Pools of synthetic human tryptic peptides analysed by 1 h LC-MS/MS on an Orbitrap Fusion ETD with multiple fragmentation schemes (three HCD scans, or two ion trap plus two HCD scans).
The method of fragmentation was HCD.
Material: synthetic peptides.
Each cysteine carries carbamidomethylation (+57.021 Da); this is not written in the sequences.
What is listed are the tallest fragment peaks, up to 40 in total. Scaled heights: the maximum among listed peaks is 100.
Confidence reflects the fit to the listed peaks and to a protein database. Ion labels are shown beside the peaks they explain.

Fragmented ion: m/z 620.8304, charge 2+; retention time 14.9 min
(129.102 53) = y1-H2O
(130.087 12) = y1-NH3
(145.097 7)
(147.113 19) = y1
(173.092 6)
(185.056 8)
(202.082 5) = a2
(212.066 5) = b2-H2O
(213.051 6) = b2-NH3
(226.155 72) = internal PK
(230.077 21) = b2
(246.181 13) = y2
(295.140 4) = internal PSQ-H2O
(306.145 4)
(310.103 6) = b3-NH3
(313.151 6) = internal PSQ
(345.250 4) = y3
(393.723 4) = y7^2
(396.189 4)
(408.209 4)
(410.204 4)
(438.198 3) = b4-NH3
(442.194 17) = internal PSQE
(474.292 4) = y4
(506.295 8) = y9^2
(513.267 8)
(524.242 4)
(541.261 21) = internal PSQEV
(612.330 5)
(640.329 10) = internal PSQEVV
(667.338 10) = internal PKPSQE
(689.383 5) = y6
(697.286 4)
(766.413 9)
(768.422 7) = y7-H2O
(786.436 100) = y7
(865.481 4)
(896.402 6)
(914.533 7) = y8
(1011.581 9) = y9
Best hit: DNPKPSQEVVK - 0.99
Modifications: none | Chemical formula: C53H89N15O19 | Bonds covered: 8 of 10 | Precursor neutral mass: 1239.646 Da